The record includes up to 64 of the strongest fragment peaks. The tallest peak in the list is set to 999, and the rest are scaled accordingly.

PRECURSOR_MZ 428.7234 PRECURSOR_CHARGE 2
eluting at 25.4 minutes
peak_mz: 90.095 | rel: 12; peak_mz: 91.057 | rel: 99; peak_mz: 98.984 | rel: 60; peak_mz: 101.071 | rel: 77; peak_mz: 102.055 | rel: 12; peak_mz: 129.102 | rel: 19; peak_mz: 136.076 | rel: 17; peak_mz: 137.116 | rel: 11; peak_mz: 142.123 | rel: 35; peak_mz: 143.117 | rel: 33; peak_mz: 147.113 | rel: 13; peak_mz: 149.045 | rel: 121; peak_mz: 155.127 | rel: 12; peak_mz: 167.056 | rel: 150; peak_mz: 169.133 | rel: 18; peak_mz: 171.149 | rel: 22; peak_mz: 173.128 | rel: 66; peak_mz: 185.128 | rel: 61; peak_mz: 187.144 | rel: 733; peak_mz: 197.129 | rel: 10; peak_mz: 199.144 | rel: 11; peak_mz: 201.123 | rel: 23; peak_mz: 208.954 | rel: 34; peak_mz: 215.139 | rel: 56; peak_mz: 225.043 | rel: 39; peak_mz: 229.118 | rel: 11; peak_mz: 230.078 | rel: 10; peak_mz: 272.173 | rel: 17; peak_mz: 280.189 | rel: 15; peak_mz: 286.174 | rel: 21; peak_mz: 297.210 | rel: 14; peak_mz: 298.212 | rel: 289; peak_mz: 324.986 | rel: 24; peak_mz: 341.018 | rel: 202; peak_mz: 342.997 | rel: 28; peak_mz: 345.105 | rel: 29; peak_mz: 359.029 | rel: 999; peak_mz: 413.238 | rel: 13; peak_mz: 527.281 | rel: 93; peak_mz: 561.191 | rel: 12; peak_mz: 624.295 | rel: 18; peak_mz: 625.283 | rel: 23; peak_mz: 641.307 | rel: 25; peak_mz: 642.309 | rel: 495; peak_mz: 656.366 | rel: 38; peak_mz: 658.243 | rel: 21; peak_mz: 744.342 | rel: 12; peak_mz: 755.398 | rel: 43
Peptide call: TIDNDLR[Label:13C(6)15N(4)] [high]
Modifications: a heavy SILAC label on R7
Theoretical neutral mass: 855.4326 Da
Precursor error: -0.4 ppm
Bonds covered: 6 of 6
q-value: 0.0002
Protein match: Sentrin-specific protease 7 (SENP7, Q9BQF6)
Residues: 898-904
Residues the ladder does not order: none
Assigned peaks:
ion	m/z
y1	185.128
a2	187.144
b2-18	197.129
int. ID-28	201.123
b2	215.139
int. ID	229.118
int. DN	230.078
y2	298.212
int. DND	345.105
y3	413.238
y4	527.281
y5-18	624.295
y5-17	625.283
y5	642.309
y6	755.398

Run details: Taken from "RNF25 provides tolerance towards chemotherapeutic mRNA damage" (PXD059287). The biological source of the sample is Homo sapiens. Enzyme: trypsin. Fragment spectra were generated by HCD and measured on Q Exactive Plus.